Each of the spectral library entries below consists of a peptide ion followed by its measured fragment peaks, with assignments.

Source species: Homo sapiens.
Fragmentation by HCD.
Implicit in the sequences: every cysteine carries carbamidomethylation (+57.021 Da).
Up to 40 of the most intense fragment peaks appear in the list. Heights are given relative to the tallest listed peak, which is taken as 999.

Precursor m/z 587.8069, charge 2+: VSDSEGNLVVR
- 84.081: 703
- 86.097: 361 imm L/I
- 102.055: 191 imm E
- 120.081: 176
- 129.102: 764
- 130.086: 141
- 147.113: 270
- 159.113: 815 a2
- 169.097: 124 b2-18
- 173.128: 284
- 175.072: 111 internal SD-28
- 175.119: 387 y1
- 187.108: 677 b2
- 201.124: 185
- 203.066: 272 internal SD
- 217.082: 152 internal SE
- 217.133: 102
- 240.135: 137
- 243.134: 136
- 258.145: 158
- 274.187: 277 y2
- 284.123: 178 b3-18
- 302.134: 124 b3
- 373.255: 209 y3
- 486.338: 150 y4
- 509.745: 234
- 578.275: 142
- 600.383: 138 y5
- 604.303: 115
- 657.404: 976 y6
- 774.354: 110
- 786.446: 484 y7
- 818.394: 106
- 873.477: 796 y8
- 917.467: 144
- 988.505: 999 y9
- 1018.510: 119
- 1044.468: 230
- 1057.513: 131
- 1075.537: 816 y10
Conf.: very high, 99%

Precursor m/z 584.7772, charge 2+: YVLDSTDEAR
- 119.049: 14
- 136.076: 426 imm Y
- 158.092: 11 y1-17
- 175.119: 20 y1
- 190.123: 19
- 235.144: 999 a2
- 246.155: 71 y2
- 254.124: 26
- 263.139: 446 b2
- 265.687: 11
- 271.150: 52
- 274.799: 12
- 353.192: 19
- 375.198: 21 y3
- 376.221: 19 b3
- 469.285: 14
- 486.313: 24
- 490.226: 17 y4
- 506.314: 14
- 512.330: 135
- 567.288: 28
- 591.275: 51 y5
- 637.742: 15
- 678.304: 163 y6
- 793.334: 212 y7
- 820.454: 15
- 888.407: 22 y8-18
- 889.384: 16 y8-17
- 906.417: 612 y8
Conf.: very high, 99%

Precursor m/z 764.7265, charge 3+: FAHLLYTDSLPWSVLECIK
- 159.093: 104 imm W
- 175.119: 87
- 183.077: 146
- 200.103: 169
- 211.144: 67 internal LP
- 228.134: 71
- 242.149: 78
- 256.144: 389 internal PW-28
- 268.165: 102
- 275.125: 83
- 276.134: 154
- 284.138: 355 internal PW
- 293.136: 167
- 356.172: 205 b3
- 357.171: 90
- 420.227: 377 y3
- 469.257: 388 b4
- 474.226: 90
- 549.276: 138 y4
- 566.299: 410 y9^2+
- 582.340: 191 b5
- 662.352: 175 y5
- 708.363: 127
- 746.409: 128
- 761.414: 156 y6
- 828.435: 106 b7-18
- 848.455: 946 y7
- 962.506: 195
- 969.549: 367
- 1030.491: 468 b9-18
- 1034.535: 357 y8
- 1047.546: 317
- 1048.519: 200 b9
- 1131.582: 999 y9
- 1154.613: 118
Conf.: very high, 99%